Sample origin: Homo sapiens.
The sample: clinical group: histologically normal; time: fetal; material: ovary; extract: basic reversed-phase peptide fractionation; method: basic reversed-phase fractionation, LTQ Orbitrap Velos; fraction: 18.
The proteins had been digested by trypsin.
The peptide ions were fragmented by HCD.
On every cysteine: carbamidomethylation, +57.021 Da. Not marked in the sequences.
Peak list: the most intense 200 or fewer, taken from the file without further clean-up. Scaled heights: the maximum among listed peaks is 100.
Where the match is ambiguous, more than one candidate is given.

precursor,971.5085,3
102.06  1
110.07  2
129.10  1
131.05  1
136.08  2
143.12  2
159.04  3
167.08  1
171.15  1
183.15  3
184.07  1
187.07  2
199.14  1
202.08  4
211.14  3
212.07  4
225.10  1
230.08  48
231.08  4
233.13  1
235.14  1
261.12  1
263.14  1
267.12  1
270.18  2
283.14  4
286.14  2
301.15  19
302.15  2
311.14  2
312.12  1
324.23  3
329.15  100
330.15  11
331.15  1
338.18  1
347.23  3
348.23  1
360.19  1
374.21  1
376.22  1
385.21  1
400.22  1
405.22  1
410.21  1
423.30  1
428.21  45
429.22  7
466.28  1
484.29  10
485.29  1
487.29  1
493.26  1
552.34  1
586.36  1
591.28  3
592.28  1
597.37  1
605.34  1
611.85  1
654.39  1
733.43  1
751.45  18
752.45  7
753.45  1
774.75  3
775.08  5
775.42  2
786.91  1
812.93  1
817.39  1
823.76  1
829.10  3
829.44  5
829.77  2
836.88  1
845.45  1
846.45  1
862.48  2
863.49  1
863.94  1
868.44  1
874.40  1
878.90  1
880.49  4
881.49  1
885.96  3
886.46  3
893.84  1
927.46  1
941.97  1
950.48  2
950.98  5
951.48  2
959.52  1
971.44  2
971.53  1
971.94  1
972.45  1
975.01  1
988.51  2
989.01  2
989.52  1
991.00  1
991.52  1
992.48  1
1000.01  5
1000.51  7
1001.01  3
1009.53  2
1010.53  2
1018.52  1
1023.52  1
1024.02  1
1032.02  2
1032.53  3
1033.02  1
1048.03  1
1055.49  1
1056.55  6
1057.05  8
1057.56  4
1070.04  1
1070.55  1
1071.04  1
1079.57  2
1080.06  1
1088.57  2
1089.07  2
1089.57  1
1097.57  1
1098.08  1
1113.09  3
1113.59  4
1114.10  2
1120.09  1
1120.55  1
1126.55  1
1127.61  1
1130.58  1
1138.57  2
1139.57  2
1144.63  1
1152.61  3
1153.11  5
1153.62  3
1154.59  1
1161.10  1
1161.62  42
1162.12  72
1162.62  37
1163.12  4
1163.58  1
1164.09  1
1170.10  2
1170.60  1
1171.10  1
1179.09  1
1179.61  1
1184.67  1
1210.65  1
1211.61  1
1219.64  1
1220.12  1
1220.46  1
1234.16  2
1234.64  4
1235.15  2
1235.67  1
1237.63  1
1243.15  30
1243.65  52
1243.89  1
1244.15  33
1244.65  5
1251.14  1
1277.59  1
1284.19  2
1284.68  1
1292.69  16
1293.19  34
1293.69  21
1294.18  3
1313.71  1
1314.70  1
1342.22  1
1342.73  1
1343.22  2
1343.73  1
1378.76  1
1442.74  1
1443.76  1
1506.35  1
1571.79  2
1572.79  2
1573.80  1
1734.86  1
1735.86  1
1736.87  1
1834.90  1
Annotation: y3 = 347.23, y4 = 484.29, y5 = 597.37, y6 = 654.39, y7 = 751.45, y7^2+ = 376.22, y8 = 880.49, y9 = 1009.53, y10 = 1138.57, y11 = 1237.63, y15^2+ = 885.96, y16^2+ = 950.48, y17^2+ = 1000.01, y18^2+ = 1056.55, y19^2+ = 1113.09, y20^2+ = 1161.62, y21^2+ = 1243.15, y22^2+ = 1292.69, y23^2+ = 1342.22, b1 = 159.04, b2 = 230.08, b3 = 329.15, b4 = 428.21, b5 = 591.28, y1-H2O = 129.10, y4-H2O = 466.28, y7-H2O = 733.43, y8-H2O = 862.48, y9-H2O = 991.52, y10-H2O = 1120.55, y16-NH3^2+ = 941.97, y17-H2O^2+ = 991.00, y18-NH3^2+ = 1048.03, y20-H2O^2+ = 1152.61, y20-NH3^2+ = 1153.11, y21-NH3^2+ = 1234.64, b2-H2O = 212.07, b3-H2O = 311.14, b4-H2O = 410.21, b14-H2O^2+ = 829.44, a1 = 131.05, a2 = 202.08, a3 = 301.15, a4 = 400.22, VV-CO internal = 171.15, PI-CO internal = 183.15, VV internal = 199.14, PI internal = 211.14, HS internal = 225.10, YP-CO internal = 233.13, VY-CO internal = 235.14, YP internal = 261.12, VY internal = 263.14, AVV internal = 270.18, PIL internal = 324.23, IHS internal = 338.18, VYP internal = 360.19, YPI internal = 374.21, FTR internal = 405.22, PILV internal = 423.30, YPIL internal = 487.29, PILVE internal = 552.34, PGIHSL internal = 605.34, imm. E = 102.06, imm. H = 110.07, imm. Y = 136.08, b2 isotope = 231.08, a3 isotope = 302.15, b3 isotope = 330.15, b3 2nd isotope = 331.15, y3 isotope = 348.23, b4 isotope = 429.22, y4 isotope = 485.29, b5 isotope = 592.28, y7 isotope = 752.45, y7 2nd isotope = 753.45, y8-H2O isotope = 863.49, y8 isotope = 881.49, y15^2+ isotope = 886.46, y16^2+ isotope = 950.98, y16^2+ 2nd isotope = 951.48, y17^2+ isotope = 1000.51, y17^2+ 2nd isotope = 1001.01, y9 isotope = 1010.53, y18^2+ isotope = 1057.05, y18^2+ 2nd isotope = 1057.56, y19^2+ isotope = 1113.59, y19^2+ 2nd isotope = 1114.10, y10 isotope = 1139.57, y20-NH3^2+ isotope = 1153.62, y20^2+ isotope = 1162.12, y20^2+ 2nd isotope = 1162.62, y20^2+ 3rd isotope = 1163.12, y21-NH3^2+ isotope = 1235.15, y21^2+ isotope = 1243.65, y21^2+ 2nd isotope = 1244.15, y21^2+ 3rd isotope = 1244.65, y22^2+ isotope = 1293.19, y22^2+ 2nd isotope = 1293.69, y22^2+ 3rd isotope = 1294.18
Candidates:
- [+43.0058]-DAVVYPILVEFTREVEEEPGIHSLK (confidence 0.99)
Modified residues: carbamylation on the N-terminus; Molecular formula: C132H206N32O42; Error: +2.4 ppm; Intensity explained: 87%; Taxon: Homo sapiens; Neutral mass: 2911.504 Da